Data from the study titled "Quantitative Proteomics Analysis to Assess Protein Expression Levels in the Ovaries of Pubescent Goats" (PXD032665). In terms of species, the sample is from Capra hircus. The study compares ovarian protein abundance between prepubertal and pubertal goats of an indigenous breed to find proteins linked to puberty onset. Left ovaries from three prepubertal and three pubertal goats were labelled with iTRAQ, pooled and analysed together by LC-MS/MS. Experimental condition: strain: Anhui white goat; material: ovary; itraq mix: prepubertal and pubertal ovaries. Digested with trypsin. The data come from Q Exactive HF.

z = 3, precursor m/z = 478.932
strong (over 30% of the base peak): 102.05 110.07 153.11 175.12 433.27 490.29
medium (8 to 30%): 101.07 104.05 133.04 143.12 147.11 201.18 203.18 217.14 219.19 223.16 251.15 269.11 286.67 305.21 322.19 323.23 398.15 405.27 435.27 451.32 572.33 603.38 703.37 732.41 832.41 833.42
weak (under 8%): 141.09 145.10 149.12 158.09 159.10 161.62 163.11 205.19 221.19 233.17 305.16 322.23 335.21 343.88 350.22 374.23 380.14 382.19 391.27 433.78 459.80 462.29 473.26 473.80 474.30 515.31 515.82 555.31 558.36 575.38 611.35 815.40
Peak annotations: 175.12 is y1, 322.19 is y2, 435.27 is y3, 572.33 is y4, 286.67 is y4^2, 703.37 is y5, 832.41 is y6, 433.27 is b1, 490.29 is b2, 603.38 is b3, 732.41 is b4, 158.09 is y1-NH3, 305.16 is y2-NH3, 555.31 is y4-NH3, 462.29 is a2, 575.38 is a3, 223.16 is int. HL-CO, 251.15 is int. HL, 269.11 is int. MH, 382.19 is int. MHL, 398.15 is int. EMH, 101.07 is immonium Q, 102.05 is immonium E, 104.05 is immonium M, 110.07 is immonium H
Rank 1: (itraq8)-QGIEMHLFR (prob. 99%)
Modified residues: an iTRAQ 8-plex tag on the N-terminus | Bond coverage: 8 of 8 | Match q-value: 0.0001 | Neutral mass: 1433.774 Da